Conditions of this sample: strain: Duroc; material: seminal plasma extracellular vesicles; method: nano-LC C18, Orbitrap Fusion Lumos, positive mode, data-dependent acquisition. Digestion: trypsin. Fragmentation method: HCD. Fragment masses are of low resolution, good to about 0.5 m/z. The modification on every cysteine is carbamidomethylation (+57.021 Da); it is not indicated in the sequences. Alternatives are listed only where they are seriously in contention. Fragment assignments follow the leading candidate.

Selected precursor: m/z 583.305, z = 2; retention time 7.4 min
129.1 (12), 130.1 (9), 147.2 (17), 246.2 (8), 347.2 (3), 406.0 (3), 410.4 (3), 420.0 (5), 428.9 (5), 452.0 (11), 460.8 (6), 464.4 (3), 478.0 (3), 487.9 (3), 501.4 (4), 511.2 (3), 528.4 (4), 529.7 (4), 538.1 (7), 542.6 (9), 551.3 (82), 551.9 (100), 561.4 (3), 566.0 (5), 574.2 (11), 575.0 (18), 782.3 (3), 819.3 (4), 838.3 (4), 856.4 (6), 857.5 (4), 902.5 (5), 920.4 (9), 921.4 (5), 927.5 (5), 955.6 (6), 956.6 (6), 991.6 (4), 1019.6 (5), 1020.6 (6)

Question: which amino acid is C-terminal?
Lysine, symbol K.

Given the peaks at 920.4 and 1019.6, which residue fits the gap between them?
Spacing 99.2 -> valine (V), residue mass 99.1.

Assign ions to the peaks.
y1 +K (147.2); y2 +V (246.2); y3 +T (347.2); y5 +GM[Oxidation] (551.3); y8 +GSS (782.3); b5 (528.4); b8 +SGM[Oxidation] (819.3); b9 +T (920.4); b10 +V (1019.6); y1-H2O (129.1); b9-H2O (902.5); b9-H2O 2+ (452.0); a10 (991.6); precursor-H2O 2+ (574.2); precursor-NH3 2+ (575.0)

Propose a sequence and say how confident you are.
- LNRGSSGM[Oxidation]TVK - 99%

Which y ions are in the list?
y1, y2, y3, y5 and y8.

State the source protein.
Major seminal plasma glycoprotein PSP-I (P35495), residues 101 to 111; number of other genes with the same peptide: 3.

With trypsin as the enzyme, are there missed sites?
Total missed: 1 (after R3).